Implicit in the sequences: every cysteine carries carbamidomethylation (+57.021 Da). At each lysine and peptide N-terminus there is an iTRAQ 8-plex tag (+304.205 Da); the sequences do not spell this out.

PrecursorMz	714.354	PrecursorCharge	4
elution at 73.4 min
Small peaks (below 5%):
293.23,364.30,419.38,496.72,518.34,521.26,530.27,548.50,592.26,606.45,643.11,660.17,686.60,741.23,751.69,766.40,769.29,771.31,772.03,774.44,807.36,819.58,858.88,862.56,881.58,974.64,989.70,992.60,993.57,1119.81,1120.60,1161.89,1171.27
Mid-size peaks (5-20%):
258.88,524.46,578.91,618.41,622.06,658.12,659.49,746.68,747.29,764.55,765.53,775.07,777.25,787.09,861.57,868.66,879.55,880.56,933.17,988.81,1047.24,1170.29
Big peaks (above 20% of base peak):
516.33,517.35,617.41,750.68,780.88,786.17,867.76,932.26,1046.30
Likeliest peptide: ITYHPDGPEGQAYEIDFTPPFR (almost certain)
Calculated monoisotopic mass: 2853.3917 Da
Share of listed intensity explained: 62%
Bonds covered: 12 of 21
Neutral mass: 2853.387 Da
Fragment annotation: 258.88 -> y4++, 419.38 -> y3, 516.33 -> y4, 517.35 -> y4 iso1, 617.41 -> y5, 618.41 -> y5 iso1, 658.12 -> b9++, 686.60 -> b10++, 750.68 -> b11++, 764.55 -> y6, 786.17 -> b12++, 819.58 -> b4, 861.57 -> y7-H2O, 867.76 -> b13++, 879.55 -> y7, 880.56 -> y7 iso1, 932.26 -> b14++, 974.64 -> y8-H2O, 988.81 -> b15++, 992.60 -> y8, 993.57 -> y8 iso1, 1046.30 -> b16++, 1119.81 -> b17++, 1170.29 -> b18++

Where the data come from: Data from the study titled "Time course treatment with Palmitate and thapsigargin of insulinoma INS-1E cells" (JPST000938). The sample derives from Rattus rattus. Sample details: material: INS-1E insulinoma cells; strain: INS-1E. The peptides result from digestion with trypsin. Fragmentation by CID; spectra measured on LTQ Orbitrap Velos. Fragment m/z values are accurate only to about 0.5.